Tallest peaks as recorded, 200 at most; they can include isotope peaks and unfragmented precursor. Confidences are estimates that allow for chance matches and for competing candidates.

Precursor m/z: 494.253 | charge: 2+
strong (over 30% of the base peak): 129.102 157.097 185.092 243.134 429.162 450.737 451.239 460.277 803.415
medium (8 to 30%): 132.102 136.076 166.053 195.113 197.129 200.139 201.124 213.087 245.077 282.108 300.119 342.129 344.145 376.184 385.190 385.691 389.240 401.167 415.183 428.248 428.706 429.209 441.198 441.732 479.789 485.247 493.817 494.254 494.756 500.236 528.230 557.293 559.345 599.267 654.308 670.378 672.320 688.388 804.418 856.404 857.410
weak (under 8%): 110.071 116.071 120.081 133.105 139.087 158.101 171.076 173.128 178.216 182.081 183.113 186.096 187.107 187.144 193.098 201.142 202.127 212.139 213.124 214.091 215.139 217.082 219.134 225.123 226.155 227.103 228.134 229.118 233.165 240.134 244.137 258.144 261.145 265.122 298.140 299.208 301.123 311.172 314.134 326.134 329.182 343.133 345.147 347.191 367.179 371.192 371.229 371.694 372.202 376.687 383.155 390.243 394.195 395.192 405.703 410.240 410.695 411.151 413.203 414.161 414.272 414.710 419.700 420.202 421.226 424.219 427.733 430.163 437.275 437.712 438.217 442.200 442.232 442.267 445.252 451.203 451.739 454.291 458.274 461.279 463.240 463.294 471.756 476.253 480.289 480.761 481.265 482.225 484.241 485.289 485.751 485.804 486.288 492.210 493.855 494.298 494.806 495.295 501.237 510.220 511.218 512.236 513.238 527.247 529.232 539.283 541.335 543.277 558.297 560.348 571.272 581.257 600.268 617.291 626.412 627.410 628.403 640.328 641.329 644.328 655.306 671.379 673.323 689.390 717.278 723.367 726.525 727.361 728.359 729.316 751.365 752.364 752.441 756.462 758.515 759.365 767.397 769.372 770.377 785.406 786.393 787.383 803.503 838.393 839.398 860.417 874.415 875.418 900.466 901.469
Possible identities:
- SPDEVAKEL | 99%
Modified residues: none
Bond coverage: 8 of 8
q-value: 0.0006
Protein: SH3 domain-binding protein 4 (SH3BP4, Q9P0V3)
Taxon: Homo sapiens
Residues the ladder does not order: none
Annotated peaks: y(1) (132.102), y(2) (261.145), y(3) (389.240), y(4) (460.277), y(5) (559.345), y(6) (688.388), y(7) (803.415), y(8) (900.466), y(8)^2+ (450.737), b(2) (185.092), b(3) (300.119), b(4) (429.162), b(5) (528.230), b(6) (599.267), b(7) (727.361), b(8) (856.404), b(8)^2+ (428.706), y(2)-H2O (243.134), y(3)-H2O (371.229), y(4)-H2O (442.267), y(5)-H2O (541.335), y(6)-H2O (670.378), y(7)-H2O (785.406), y(7)-NH3 (786.393), y(8)-H2O^2+ (441.732), b(3)-H2O (282.108), b(4)-H2O (411.151), b(5)-H2O (510.220), b(6)-H2O (581.257), b(8)-H2O (838.393), b(8)-H2O^2+ (419.700), a(2) (157.097), a(4) (401.167), a(5) (500.236), a(6) (571.272), p-H2O^2+ (485.247), p^2+ (494.254), int. AK (200.139), int. EV-CO (201.124), int. PD (213.087), int. DE-CO (217.082), int. EV (229.118), int. KE-H2O (240.134), int. DE (245.077), int. KE (258.144), int. VAK (299.208), int. AKE-H2O (311.172), int. DEV-H2O (326.134), int. AKE (329.182), int. PDE (342.129), int. DEV (344.145), int. DEVA (415.183), int. EVAK (428.248), int. PDEV (441.198), int. PDEVA (512.236), int. PDEVAK (640.328), y(1) iso1 (133.105), a(2) iso1 (158.101), b(2) iso1 (186.096), int. AK iso1 (201.142), int. EV-CO iso1 (202.127), int. PD iso1 (214.091), y(2)-H2O iso1 (244.137), b(3) iso1 (301.123), int. PDE iso1 (343.133), int. DEV iso1 (345.147), y(3) iso1 (390.243), b(8)-H2O^2+ iso1 (420.202), b(8)^2+ iso1 (429.209), b(4) iso1 (430.163), int. PDEV iso1 (442.200), y(8)-H2O^2+ iso1 (442.232), y(8)^2+ iso1 (451.239), y(8)^2+ iso2 (451.739), y(4) iso1 (461.279), p-H2O^2+ iso1 (485.751), p^2+ iso1 (494.756), a(5) iso1 (501.237), int. PDEVA iso1 (513.238), b(5) iso1 (529.232), y(5) iso1 (560.348), b(6) iso1 (600.268), int. PDEVAK iso1 (641.329), y(6)-H2O iso1 (671.379), y(6) iso1 (689.390), y(7) iso1 (804.418), b(8)-H2O iso1 (839.398), b(8) iso1 (857.410), y(8) iso1 (901.469)

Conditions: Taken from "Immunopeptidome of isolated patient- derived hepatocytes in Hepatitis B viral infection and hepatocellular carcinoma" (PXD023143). Sample organism: Homo sapiens. The sample: extract: HLA-I bound peptides (immunoprecipitation). No protease step here; the peptides were measured undigested. Instrument: Orbitrap Fusion Lumos; fragmentation: HCD.